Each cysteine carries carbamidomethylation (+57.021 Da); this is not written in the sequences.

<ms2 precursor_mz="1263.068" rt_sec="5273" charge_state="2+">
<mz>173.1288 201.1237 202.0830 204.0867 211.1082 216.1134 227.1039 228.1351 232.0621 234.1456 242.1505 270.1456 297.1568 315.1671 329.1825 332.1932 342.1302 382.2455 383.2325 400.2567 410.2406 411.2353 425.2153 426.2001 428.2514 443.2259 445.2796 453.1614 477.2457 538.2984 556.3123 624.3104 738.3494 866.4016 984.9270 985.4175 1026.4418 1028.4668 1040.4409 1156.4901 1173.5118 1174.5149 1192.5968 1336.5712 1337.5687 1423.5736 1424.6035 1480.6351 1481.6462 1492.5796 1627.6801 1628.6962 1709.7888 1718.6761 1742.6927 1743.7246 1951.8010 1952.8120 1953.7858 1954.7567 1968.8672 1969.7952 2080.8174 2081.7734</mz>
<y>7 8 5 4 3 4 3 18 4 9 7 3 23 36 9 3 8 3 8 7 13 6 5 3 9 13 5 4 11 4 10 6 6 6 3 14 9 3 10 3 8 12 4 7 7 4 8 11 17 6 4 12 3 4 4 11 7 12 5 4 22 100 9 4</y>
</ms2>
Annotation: 1174.5149 y9+, 1337.5687 y10+ +Y, 1424.6035 y11+ +S, 1481.6462 y12+ +G, 1628.6962 y13+ +F, 1743.7246 y14+ +D, 1969.7952 y16+ +PE, 985.4175 y16++, 228.1351 b2+ +IN, 315.1671 b3+ +S, 428.2514 b4+ +L, 556.3123 b5+ +Q, 1951.8010 y16-H2O+, 1952.8120 y16-NH3+, 1040.4409 y17-H2O++, 211.1082 b2-NH3+, 297.1568 b3-H2O+, 410.2406 b4-H2O+, 538.2984 b5-H2O+, 400.2567 a4+, 173.1288 SL-CO internal, 201.1237 SL internal, 202.0830 NS internal, 227.1039 PE internal, 242.1505 LQ internal, 329.1825 SLQ internal, 342.1302 PED internal, 443.2259 NSLQ internal
Best match: INSLQPEDFGSYYCQHHYGIP, secure, 99%
PTMs: only the fixed ones | Bond coverage: 10 of 20 | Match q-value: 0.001 | Species: Mus musculus | Termini: one end was not made by the enzyme | Residues whose order the peaks leave open: I1-N2, P6-E7, Y13-P21

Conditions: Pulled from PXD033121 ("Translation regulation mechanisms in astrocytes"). Material from Mus musculus was analysed. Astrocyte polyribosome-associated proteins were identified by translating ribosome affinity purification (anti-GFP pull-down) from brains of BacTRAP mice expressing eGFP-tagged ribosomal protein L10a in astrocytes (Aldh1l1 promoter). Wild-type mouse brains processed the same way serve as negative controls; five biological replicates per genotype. The protease used was trypsin. Note that the data were acquired on Q Exactive HF with HCD fragmentation.